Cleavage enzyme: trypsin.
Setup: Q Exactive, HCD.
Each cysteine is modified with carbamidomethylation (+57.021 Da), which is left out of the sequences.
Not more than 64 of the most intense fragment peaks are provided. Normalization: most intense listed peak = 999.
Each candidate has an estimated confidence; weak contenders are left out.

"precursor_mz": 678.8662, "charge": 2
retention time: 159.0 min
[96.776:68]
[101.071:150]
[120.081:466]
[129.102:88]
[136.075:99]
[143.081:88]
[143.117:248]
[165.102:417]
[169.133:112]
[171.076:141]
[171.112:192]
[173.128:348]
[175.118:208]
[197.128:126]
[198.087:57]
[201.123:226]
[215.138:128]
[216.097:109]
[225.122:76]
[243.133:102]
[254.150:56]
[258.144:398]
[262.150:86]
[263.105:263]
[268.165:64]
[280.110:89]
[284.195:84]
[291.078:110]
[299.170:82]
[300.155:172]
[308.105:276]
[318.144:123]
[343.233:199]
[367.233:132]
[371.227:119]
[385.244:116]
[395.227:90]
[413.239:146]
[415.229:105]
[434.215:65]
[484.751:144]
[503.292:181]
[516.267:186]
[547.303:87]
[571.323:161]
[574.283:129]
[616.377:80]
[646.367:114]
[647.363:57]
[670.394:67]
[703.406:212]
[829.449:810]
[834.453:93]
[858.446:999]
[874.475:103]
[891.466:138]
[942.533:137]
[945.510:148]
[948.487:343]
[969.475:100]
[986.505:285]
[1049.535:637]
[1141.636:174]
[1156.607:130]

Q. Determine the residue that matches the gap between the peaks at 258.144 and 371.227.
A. With a residue mass of 113.084, leucine or isoleucine (L/I) matches the gap of 113.083.

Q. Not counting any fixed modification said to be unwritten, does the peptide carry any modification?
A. No, none.

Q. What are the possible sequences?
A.
- SIGIQPDVLVCR | 0.99

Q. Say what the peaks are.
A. 175.118 y1 | 434.215 y3 | 547.303 y4 | 646.367 y5 | 858.446 y7 | 986.505 y8 | 1156.607 y10 | 201.123 b2 | 258.144 b3 | 371.227 b4 | 969.475 y8-NH3 | 484.751 y8-H2O^2+ | 173.128 a2 | 343.233 a4 | 284.195 internal-IGI | 299.170 internal-GIQ | 101.071 imm(Q)
Further peaks fit a co-eluting peptide: FCTGGMSLGALSR (2+), giving 262.150 y2 | 308.105 b2 | 503.292 y5 | 616.377 y6 | 703.406 y7 | 891.466 y9 | 948.487 y10 | 1049.535 y11